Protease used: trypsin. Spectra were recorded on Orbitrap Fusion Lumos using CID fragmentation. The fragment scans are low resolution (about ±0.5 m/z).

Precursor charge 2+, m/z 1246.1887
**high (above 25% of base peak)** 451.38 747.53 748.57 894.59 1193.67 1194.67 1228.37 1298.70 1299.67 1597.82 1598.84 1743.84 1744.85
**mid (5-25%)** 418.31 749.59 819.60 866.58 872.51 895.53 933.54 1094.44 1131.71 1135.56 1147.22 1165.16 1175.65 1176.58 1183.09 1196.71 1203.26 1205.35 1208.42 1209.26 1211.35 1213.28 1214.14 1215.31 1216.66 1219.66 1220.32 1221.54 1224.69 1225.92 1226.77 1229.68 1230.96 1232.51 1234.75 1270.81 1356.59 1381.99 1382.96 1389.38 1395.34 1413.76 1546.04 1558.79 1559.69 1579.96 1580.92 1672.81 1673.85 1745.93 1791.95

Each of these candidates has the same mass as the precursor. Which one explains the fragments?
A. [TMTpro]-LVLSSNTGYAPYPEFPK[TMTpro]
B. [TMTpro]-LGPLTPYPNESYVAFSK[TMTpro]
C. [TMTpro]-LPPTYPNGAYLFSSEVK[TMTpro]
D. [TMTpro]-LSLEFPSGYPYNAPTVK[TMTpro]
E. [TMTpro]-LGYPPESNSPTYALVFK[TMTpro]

Answer: D
How many b and y ions match? 2 for A, 3 for B, 3 for C, 19 for D and 2 for E.

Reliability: 99%
Peak assignments:
418.31,b1
451.38,y1
747.53,b4
748.57,y4
749.59,y4 isotope
819.60,y5
866.58,a5
894.59,b5
895.53,b5 isotope
933.54,y6
1135.56,b8
1175.65,y8-H2O
1176.58,y8-H2O isotope
1193.67,y8
1194.67,y8 isotope
1298.70,b9
1299.67,b9 isotope
1356.59,y9
1413.76,y10
1558.79,b11
1559.69,b11 isotope
1579.96,y12-H2O
1580.92,y12-H2O isotope
1597.82,y12
1598.84,y12 isotope
1672.81,b12
1673.85,b12 isotope
1743.84,b13